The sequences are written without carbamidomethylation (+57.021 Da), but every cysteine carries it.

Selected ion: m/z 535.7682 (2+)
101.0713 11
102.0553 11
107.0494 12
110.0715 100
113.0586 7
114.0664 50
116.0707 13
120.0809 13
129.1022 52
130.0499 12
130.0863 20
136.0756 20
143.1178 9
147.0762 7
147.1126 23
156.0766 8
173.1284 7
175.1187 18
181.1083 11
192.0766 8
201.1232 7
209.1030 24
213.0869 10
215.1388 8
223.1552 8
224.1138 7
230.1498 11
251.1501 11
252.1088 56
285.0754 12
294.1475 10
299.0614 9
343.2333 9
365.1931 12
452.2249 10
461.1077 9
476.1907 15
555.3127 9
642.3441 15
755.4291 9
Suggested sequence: [+43.0058]-AHLSPDLM[+15.9949]K
ID confidence: likely
Precursor neutral mass: 1069.522 Da
Explained peaks:
- 110.0715: Imm-H
- 129.1022: y1-H2O
- 130.0863: y1-NH3
- 147.1126: y1
- 224.1138: a2
- 230.1498: y2-CH4SO
- 252.1088: b2
- 294.1475: y2
- 343.2333: y3-CH4SO
- 365.1931: b3
- 452.2249: b4
- 555.3127: y5-CH4SO
- 642.3441: y6-CH4SO
- 755.4291: y7-CH4SO

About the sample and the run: The sample was prepared from Rattus norvegicus. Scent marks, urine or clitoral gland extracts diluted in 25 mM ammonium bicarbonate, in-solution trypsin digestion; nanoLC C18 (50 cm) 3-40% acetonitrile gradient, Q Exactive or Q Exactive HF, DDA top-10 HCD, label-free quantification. Cleaved with trypsin.